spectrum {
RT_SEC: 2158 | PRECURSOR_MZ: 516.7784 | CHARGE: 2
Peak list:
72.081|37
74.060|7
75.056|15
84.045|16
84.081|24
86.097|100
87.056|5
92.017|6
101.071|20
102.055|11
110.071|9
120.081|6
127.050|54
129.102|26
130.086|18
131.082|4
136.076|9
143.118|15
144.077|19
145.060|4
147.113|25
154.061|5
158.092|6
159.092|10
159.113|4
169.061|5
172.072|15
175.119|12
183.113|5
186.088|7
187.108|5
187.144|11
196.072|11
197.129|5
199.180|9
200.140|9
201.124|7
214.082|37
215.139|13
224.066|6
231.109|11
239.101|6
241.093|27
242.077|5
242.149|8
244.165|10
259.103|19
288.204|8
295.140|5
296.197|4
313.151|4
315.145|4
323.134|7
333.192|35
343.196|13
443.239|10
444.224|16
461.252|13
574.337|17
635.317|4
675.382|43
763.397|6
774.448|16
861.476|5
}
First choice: (cam)-NSVTLQWK, 0.90
Modifications: carbamidomethylation on the N-terminus
Chemical formula: C46H73N13O14
Theoretical neutral mass: 1031.5400 Da
Share of listed intensity explained: 68%
Bond coverage: 7 of 7
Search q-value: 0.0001
Order not fixed by the main ion series: none
Assignments: 147.11 = y1 | 333.19 = y2 | 461.25 = y3 | 574.34 = y4 | 675.38 = y5 | 774.45 = y6 | 861.48 = y7 | 172.07 = b1 | 259.10 = b2 | 129.10 = y1-H2O | 130.09 = y1-NH3 | 443.24 = y3-H2O | 444.22 = y3-NH3 | 241.09 = b2-H2O | 242.08 = b2-NH3 | 144.08 = a1 | 231.11 = a2 | 159.11 = int(SV-CO) | 183.11 = int(VT-H2O) | 187.11 = int(SV) | 187.14 = int(TL-CO) | 197.13 = int(TL-H2O) | 201.12 = int(VT) | 215.14 = int(TL) | 242.15 = int(LQ) | 315.15 = int(QW) | 343.20 = int(TLQ) | 72.08 = imm V | 74.06 = imm T | 84.05 = imm Q-NH3 | 84.08 = imm K-NH3 | 86.10 = imm L/I | 87.06 = imm N | 101.07 = imm Q | 159.09 = imm W

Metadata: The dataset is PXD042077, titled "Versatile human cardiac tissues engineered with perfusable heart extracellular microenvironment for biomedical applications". The analysed material came from Sus scrofa domesticus. Sample details: material: decellularized heart extracellular matrix hydrogel. The sample was digested using trypsin. Tandem mass spectra were obtained on Q Exactive HF by means of HCD fragmentation.